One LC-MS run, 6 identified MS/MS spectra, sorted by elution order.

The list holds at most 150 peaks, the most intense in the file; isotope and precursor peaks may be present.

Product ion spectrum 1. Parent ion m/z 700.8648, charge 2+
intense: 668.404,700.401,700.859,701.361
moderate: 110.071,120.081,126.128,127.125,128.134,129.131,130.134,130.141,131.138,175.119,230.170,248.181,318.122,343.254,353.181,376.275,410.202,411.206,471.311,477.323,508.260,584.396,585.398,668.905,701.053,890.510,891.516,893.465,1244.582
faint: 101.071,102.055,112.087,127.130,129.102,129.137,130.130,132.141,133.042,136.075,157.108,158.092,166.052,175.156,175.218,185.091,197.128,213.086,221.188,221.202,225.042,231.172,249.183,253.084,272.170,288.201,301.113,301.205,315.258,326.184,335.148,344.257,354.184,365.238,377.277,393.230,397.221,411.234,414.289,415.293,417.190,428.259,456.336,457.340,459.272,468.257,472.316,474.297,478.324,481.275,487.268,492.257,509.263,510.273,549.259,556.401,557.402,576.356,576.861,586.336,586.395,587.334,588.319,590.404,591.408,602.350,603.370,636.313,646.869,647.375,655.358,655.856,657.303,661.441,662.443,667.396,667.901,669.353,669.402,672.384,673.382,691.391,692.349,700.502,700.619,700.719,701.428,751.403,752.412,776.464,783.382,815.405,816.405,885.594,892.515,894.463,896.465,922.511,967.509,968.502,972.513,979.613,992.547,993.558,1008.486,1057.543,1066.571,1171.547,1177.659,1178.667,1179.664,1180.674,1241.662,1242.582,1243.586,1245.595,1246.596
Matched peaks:
175.119,y1 +R
335.148,y2 +C[Carbamidomethyl]
893.465,y7
1008.486,y8 +N[Deamidated]
393.230,b1 +[TMT6plex]-Y
508.260,b2 +N[Deamidated]
636.313,b3 +Q
783.382,b4 +F
896.465,b5 +L
967.509,b6 +A
1066.571,b7 +V
157.108,y1-18
158.092,y1-17
318.122,y2-17
417.190,y3-17
365.238,a1
692.349,precursor-17^2
700.859,precursor^2
101.071,imm(Q)
112.087,imm(R-17)
120.081,imm(F)
133.042,imm(C(cam))
136.075,imm(Y)
230.170,tag ion
126.128,tag reporter
127.125,tag reporter
127.130,tag reporter
128.134,tag reporter
129.131,tag reporter
129.137,tag reporter
130.130,tag reporter
130.134,tag reporter
130.141,tag reporter
131.138,tag reporter
132.141,tag reporter iso1
231.172,tag ion iso1
509.263,b2 iso1
701.361,precursor^2 iso1
894.463,y7 iso1
Peptide call: [TMT6plex]-YN[Deamidated]QFLAVC[Carbamidomethyl]R (confidence 0.99)
Matched intensity: 48%; Cleavages seen: 8 of 8; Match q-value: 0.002; Source protein: Bacterioferritin (DQK91_16975, A0A6P1ZEG7); Observed mass: 1399.715 Da; Stretches of unproven order: none

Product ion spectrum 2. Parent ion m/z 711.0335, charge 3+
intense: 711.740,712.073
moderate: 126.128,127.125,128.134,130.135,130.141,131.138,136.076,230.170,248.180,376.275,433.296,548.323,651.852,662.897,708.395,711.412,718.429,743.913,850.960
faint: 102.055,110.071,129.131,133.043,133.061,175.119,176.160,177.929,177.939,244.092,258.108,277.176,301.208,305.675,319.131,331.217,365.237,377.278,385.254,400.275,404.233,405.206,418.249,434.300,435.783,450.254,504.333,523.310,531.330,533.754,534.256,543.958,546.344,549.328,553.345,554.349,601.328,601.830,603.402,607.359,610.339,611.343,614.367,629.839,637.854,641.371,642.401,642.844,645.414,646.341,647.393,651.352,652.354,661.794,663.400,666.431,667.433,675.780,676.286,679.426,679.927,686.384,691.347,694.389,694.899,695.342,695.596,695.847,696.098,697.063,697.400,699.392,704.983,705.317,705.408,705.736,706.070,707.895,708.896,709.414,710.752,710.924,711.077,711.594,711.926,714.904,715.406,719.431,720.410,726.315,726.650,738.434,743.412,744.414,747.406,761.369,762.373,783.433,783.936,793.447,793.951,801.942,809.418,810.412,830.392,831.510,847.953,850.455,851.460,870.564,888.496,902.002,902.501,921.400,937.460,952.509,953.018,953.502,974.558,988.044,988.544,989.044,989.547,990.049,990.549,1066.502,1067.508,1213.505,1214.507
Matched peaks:
376.275,y1 +K[TMT6plex]
523.310,y2 +M[Oxidation]
610.339,y3 +S
305.675,y3^2
709.414,y4 +V
450.254,b2 +[TMT6plex]-GY
937.460,b6
1066.502,b7 +E
546.344,y3-64
645.414,y4-64
888.496,y7-64
102.055,imm(E)
136.076,imm(Y)
230.170,tag ion
126.128,tag reporter
127.125,tag reporter
128.134,tag reporter
129.131,tag reporter
130.135,tag reporter
130.141,tag reporter
131.138,tag reporter
377.278,y1 iso1
611.343,y3 iso1
1067.508,b7 iso1
Peptide call: [TMT6plex]-GYPFDQEIGGEVSM[Oxidation]K[TMT6plex] (confidence 0.90)
Matched intensity: 17%; Cleavages seen: 7 of 14; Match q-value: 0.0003; Source protein: Uncharacterized protein (DQK91_02230, A0A6P1ZN31); Observed mass: 2130.079 Da; Stretches of unproven order: G1-Y2, P3-Q6, I8-E11

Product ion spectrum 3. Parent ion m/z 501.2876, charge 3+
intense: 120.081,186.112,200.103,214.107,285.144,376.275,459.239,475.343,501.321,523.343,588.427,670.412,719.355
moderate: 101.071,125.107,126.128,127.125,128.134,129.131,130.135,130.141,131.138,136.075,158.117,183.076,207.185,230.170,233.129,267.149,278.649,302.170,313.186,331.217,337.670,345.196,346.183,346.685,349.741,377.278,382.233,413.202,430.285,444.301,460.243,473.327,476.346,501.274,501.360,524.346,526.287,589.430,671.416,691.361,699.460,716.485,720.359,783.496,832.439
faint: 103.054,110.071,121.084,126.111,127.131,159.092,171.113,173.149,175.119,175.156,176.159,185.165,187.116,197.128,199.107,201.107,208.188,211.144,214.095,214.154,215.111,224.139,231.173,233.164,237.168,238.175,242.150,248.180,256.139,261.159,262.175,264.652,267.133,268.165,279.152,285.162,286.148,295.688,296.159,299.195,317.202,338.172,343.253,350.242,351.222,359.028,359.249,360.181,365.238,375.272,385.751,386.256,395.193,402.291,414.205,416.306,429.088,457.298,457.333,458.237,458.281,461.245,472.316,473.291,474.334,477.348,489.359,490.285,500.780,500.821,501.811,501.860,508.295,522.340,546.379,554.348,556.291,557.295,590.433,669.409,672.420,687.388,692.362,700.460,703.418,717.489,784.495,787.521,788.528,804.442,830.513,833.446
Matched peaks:
376.275,y1 +K[TMT6plex]
523.343,y2 +F
262.175,y2^2
670.412,y3 +F
783.496,y4 +I
345.196,b1 +[TMT6plex]-N[Deamidated]
459.239,b2 +N
556.291,b3 +P
719.355,b4 +Y
832.439,b5 +I
359.249,y1-17
317.202,a1
691.361,a4
804.442,a5
120.081,imm(F)
136.075,imm(Y)
230.170,tag ion
126.128,tag reporter
127.125,tag reporter
127.131,tag reporter
128.134,tag reporter
129.131,tag reporter
130.135,tag reporter
130.141,tag reporter
131.138,tag reporter
121.084,imm(F) iso1
231.173,tag ion iso1
377.278,y1 iso1
460.243,b2 iso1
461.245,b2 iso2
524.346,y2 iso1
557.295,b3 iso1
671.416,y3 iso1
672.420,y3 iso2
692.362,a4 iso1
720.359,b4 iso1
784.495,y4 iso1
833.446,b5 iso1
Peptide call: [TMT6plex]-N[Deamidated]NPYIFFK[TMT6plex] (confidence 0.98)
Matched intensity: 43%; Cleavages seen: 7 of 7; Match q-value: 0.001; Source protein: Dissimilatory-type sulfite reductase subunit alpha (dsrA, A0A6P1ZMT0); Observed mass: 1500.841 Da; Stretches of unproven order: none

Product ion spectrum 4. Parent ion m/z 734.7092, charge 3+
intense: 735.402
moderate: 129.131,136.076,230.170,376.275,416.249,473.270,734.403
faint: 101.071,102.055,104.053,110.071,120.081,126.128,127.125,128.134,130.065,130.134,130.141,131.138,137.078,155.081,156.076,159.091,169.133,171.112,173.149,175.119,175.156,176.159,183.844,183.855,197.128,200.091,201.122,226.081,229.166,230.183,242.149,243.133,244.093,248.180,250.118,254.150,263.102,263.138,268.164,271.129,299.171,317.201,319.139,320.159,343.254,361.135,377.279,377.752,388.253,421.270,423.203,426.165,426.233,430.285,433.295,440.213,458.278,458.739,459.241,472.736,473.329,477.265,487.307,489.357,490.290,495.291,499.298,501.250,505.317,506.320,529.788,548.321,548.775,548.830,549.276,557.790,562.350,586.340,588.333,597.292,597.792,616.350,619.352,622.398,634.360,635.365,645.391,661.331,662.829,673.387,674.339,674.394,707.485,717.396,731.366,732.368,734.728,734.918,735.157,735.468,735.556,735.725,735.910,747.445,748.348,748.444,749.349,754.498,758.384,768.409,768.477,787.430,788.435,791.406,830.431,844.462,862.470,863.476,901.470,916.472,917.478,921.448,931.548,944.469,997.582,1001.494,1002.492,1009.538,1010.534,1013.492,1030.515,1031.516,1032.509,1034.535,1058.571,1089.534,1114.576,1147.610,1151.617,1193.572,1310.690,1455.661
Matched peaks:
376.275,y1 +K[TMT6plex]
505.317,y2 +E
634.360,y3 +E
747.445,y4 +L
862.470,y5 +D
1009.538,y6 +F
343.254,b1 +[TMT6plex]-I
430.285,b2 +S
487.307,b3 +G
673.387,b4 +W
787.430,b5 +N
916.472,b6 +E
1030.515,b7 +N
1193.572,b8 +Y
1455.661,b10 +FD
616.350,y3-18
844.462,y5-18
1013.492,b7-17
645.391,a4
426.165,int YFD
102.055,imm(E)
120.081,imm(F)
136.076,imm(Y)
159.091,imm(W)
230.170,tag ion
126.128,tag reporter
127.125,tag reporter
128.134,tag reporter
129.131,tag reporter
130.134,tag reporter
130.141,tag reporter
131.138,tag reporter
137.078,imm(Y) iso1
377.279,y1 iso1
506.320,y2 iso1
635.365,y3 iso1
674.394,b4 iso1
748.444,y4 iso1
788.435,b5 iso1
863.476,y5 iso1
917.478,b6 iso1
1010.534,y6 iso1
1031.516,b7 iso1
Peptide call: [TMT6plex]-ISGWNENYFDLEEK[TMT6plex] (confidence 0.99)
Matched intensity: 30%; Cleavages seen: 13 of 13; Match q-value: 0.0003; Observed mass: 2201.106 Da; Stretches of unproven order: none

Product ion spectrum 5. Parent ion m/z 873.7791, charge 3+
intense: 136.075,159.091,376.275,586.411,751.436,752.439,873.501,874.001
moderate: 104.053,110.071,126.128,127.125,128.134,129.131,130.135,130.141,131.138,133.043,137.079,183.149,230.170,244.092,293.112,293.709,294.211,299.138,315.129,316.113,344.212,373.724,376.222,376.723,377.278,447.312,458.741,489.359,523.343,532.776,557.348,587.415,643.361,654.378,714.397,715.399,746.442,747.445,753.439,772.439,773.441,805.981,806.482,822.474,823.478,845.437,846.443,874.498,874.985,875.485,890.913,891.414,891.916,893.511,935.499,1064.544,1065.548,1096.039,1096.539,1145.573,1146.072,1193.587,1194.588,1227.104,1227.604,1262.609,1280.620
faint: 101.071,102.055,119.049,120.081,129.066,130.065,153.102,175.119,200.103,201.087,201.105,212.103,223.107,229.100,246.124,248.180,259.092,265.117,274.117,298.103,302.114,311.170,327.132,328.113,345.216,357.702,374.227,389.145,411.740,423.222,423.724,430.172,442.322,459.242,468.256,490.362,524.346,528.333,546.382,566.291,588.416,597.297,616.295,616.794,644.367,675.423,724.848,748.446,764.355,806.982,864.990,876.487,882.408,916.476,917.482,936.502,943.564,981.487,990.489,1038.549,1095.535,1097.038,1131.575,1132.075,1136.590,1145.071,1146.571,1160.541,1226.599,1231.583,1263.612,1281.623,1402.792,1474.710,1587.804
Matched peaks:
376.275,y1 +K[TMT6plex]
523.343,y2 +F
654.378,y3 +M
751.436,y4 +P
376.222,y4^2
822.474,y5 +A
411.740,y5^2
893.511,y6 +A
1136.590,y8 +DQ
442.322,b2 +[TMT6plex]-LV
557.348,b3 +D
772.439,b6 +SGA
935.499,b7 +Y
1064.544,b8 +E
1193.587,b9 +E
1280.620,b10 +S
1262.609,b10-18
129.066,int GA
200.103,int QA
201.105,int PM-28
229.100,int PM
244.092,int DQ
259.092,int EE
265.117,int YE-28
293.112,int YE
315.129,int DQA
101.071,imm(Q)
102.055,imm(E)
104.053,imm(M)
120.081,imm(F)
136.075,imm(Y)
159.091,imm(W)
230.170,tag ion
126.128,tag reporter
127.125,tag reporter
128.134,tag reporter
129.131,tag reporter
130.135,tag reporter
130.141,tag reporter
131.138,tag reporter
137.079,imm(Y) iso1
376.723,y4^2 iso1
377.278,y1 iso1
524.346,y2 iso1
752.439,y4 iso1
753.439,y4 iso2
773.441,b6 iso1
823.478,y5 iso1
936.502,b7 iso1
1065.548,b8 iso1
1194.588,b9 iso1
1263.612,b10-18 iso1
1281.623,b10 iso1
Peptide call: [TMT6plex]-LVDSGAYEESW[Oxidation]DQAAPMFK[TMT6plex] via the M+1 peak (confidence 0.90)
Matched intensity: 46%; Cleavages seen: 14 of 18; Observed mass: 2618.315 Da (M+1 peak); Stretches of unproven order: L1-V2, S4-A6, D12-Q13

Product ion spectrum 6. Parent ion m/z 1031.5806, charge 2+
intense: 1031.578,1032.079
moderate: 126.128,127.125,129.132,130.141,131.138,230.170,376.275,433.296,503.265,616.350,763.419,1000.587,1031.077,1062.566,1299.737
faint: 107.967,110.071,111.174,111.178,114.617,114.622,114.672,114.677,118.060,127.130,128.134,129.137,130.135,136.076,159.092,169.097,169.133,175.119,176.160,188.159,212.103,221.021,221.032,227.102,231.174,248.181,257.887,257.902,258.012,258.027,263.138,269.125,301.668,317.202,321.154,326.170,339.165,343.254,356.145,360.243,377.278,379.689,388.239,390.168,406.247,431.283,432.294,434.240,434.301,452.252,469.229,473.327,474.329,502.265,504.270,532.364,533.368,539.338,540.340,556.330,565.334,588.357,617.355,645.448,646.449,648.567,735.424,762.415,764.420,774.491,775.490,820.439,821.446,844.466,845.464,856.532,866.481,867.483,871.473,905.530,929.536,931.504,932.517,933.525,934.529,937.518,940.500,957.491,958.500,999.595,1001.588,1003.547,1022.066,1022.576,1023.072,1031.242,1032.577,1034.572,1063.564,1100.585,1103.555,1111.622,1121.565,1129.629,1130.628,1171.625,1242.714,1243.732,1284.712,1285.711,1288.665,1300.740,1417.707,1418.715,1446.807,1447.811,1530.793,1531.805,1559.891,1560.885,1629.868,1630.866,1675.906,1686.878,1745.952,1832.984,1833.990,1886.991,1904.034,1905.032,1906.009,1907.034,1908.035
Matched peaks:
376.275,y1 +K[TMT6plex]
433.296,y2 +G
532.364,y3 +V
645.448,y4 +L
774.491,y5 +E
1000.587,y7 +PE
1129.629,y8 +E
1242.714,y9 +L
1299.737,y10 +G
1446.807,y11 +F
1559.891,y12 +L
1745.952,y14 +AD
317.202,b1 +[TMT6plex]-S
388.239,b2 +A
503.265,b3 +D
616.350,b4 +L
763.419,b5 +F
820.439,b6 +G
933.525,b7 +L
1062.566,b8 +E
1288.665,b10 +PE
1417.707,b11 +E
1530.793,b12 +L
1629.868,b13 +V
1686.878,b14 +G
1111.622,y8-18
360.243,a2
588.357,a4
735.424,a5
905.530,a7
1034.572,a8
1022.576,precursor-18^2
1031.578,precursor^2
227.102,int EP
356.145,int EPE
469.229,int LEPE
230.170,tag ion
126.128,tag reporter
127.125,tag reporter
127.130,tag reporter
128.134,tag reporter
129.132,tag reporter
129.137,tag reporter
130.135,tag reporter
130.141,tag reporter
131.138,tag reporter
231.174,tag ion iso1
377.278,y1 iso1
434.301,y2 iso1
504.270,b3 iso1
533.368,y3 iso1
617.355,b4 iso1
646.449,y4 iso1
764.420,b5 iso1
775.490,y5 iso1
821.446,b6 iso1
934.529,b7 iso1
1001.588,y7 iso1
1023.072,precursor-18^2 iso1
1032.079,precursor^2 iso1
1032.577,precursor^2 iso2
1063.564,b8 iso1
1130.628,y8 iso1
1300.740,y10 iso1
1418.715,b11 iso1
1447.811,y11 iso1
1531.805,b12 iso1
1560.885,y12 iso1
1630.866,b13 iso1
Peptide call: [TMT6plex]-SADLFGLEPEELVGK[TMT6plex] (confidence 0.99)
Matched intensity: 83%; Cleavages seen: 13 of 14; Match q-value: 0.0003; Observed mass: 2061.147 Da; Stretches of unproven order: P9-E10

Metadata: Organism(s): Oceanidesulfovibrio marinus. Sample conditions: run type: fraction series; strain: CS1; material: cells. Enzyme: trypsin. Instrument and fragmentation method: Q Exactive Plus, HCD.